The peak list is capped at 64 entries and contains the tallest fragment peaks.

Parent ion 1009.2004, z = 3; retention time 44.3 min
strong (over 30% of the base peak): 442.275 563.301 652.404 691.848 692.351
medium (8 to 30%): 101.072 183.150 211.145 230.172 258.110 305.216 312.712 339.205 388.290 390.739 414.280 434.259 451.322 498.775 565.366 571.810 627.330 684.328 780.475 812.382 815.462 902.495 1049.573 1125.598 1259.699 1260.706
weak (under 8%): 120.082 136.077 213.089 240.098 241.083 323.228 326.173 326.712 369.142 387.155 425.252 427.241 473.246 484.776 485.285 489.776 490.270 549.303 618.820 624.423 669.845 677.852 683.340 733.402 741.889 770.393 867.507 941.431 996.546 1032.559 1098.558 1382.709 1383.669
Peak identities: 101.07 -> immonium Q, 120.08 -> immonium F, 136.08 -> immonium Y, 183.15 -> internal PL-CO, 211.15 -> internal PL, 213.09 -> internal DP, 240.10 -> internal EQ-H2O, 258.11 -> internal EQ, 305.22 -> intact tag, 326.17 -> internal IDP, 326.71 -> b3++, 339.21 -> internal PLQ, 369.14 -> internal EEQ-H2O, 387.16 -> internal EEQ, 390.74 -> b4++, 414.28 -> a1, 425.25 -> b5-H2O++, 434.26 -> b5++, 442.28 -> b1, 451.32 -> y1, 473.25 -> internal DPLF, 489.78 -> b6-H2O++, 490.27 -> b6-NH3++, 498.78 -> b6++, 563.30 -> b7++, 565.37 -> y2, 618.82 -> b8-NH3++, 624.42 -> a3, 627.33 -> b8++, 652.40 -> b3, 683.34 -> b9-NH3++, 684.33 -> internal PLQSEE, 691.85 -> b9++, 692.35 -> b9++ isotope, 780.48 -> b4, 815.46 -> y4, 867.51 -> b5, 902.50 -> y5, 996.55 -> b6, 1049.57 -> y6, 1125.60 -> b7, 1259.70 -> y8, 1260.71 -> y8 isotope, 1382.71 -> b9
First choice: [+304.2071]-HPLQSEEQEVGIDPLFSYSNK[+304.2071] (prob. 99%)
Modified residues: a TMTpro tag on the N-terminus and a TMTpro tag on K21
Monoisotopic mass: 3024.5690 Da
Error: +3.4 ppm
Share of listed intensity explained: 85%
Backbone bonds with an ion: 14 of 20
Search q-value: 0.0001
Neutral mass: 3024.579 Da
Residues whose order the peaks leave open: P2-L3, V10-D13, P14-L15, Y18-S19

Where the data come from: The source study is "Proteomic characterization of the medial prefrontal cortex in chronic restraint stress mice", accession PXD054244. Sample: Mus musculus. Proteins were proteolysed with trypsin. MS instrument: Orbitrap Fusion Lumos.